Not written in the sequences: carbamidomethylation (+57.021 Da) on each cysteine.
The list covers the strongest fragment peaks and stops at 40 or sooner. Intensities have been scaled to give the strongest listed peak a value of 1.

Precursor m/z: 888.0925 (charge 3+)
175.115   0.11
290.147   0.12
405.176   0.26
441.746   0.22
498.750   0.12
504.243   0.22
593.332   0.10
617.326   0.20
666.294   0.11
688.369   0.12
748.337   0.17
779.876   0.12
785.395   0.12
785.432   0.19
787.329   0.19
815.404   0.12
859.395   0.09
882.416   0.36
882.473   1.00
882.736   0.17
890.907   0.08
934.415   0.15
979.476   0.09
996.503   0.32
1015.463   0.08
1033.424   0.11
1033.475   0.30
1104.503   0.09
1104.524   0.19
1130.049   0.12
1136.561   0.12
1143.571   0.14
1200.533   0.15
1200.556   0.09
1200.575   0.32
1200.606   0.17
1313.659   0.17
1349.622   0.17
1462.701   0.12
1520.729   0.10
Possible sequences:
  YLDM[Oxidation]FTFVASSALGM[Oxidation]NPPALVDDR, confident, 99%
Elemental formula: C118H180N28O38S2 | Mass error: +3.8 ppm | Share of listed intensity explained: 74% | Cleavages seen: 15 of 23 | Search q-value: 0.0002 | Neutral mass: 2661.256 Da | Order taken from the database: Y1-T6, S10-A12, D23-R24
Assignments:
290.147	y2
405.176	y3
441.746	y8(2+)
498.750	y9(2+)
504.243	y4
593.332	PPALVD internal
617.326	y5
688.369	y6
779.876	y15(2+)
785.432	y7
787.329	b6
815.404	y16(2+)
882.416	parent-NH3(3+)
882.473	y8
934.415	b7
979.476	y9-NH3
996.503	y9
1015.463	b8-H2O
1033.475	b8
1104.503	b9
1143.571	y10
1200.575	y11
1313.659	y12
1349.622	b12
1462.701	b13

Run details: The sample: organism: Mycobacterium bovis BCG; medium: Sauton medium; extract: SDS-PAGE gel band, in-gel trypsin digest. Digest: trypsin. Instrument of acquisition: TripleTOF 5600.